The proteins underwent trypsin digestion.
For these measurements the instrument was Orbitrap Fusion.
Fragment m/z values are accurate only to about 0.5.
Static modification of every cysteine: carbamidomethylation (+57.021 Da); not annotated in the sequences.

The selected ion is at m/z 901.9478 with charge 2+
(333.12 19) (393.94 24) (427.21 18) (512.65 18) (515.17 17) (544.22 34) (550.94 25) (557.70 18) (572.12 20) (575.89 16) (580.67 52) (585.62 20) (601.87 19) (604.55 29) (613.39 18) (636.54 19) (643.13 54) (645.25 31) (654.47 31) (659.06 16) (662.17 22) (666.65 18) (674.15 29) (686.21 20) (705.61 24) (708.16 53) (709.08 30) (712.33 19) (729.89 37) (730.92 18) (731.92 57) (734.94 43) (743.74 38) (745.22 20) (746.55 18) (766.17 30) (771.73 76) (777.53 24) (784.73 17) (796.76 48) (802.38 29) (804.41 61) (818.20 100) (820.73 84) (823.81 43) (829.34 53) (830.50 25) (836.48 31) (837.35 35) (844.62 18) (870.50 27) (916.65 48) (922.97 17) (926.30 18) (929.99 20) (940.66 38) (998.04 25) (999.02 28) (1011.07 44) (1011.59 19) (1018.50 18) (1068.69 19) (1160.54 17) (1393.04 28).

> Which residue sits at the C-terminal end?
Lysine [K].

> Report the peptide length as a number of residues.
15 residues long.

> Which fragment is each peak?
y3 +SVK = 333.12, y5 +FY = 643.13, y9++ = 544.22, y14++ = 823.81, b10 = 1160.54, b11++ +F = 654.47, a4 = 427.21

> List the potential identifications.
RQAVM[+15.9949]NTQNTFYSVK - probable

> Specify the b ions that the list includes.
b10 and b11.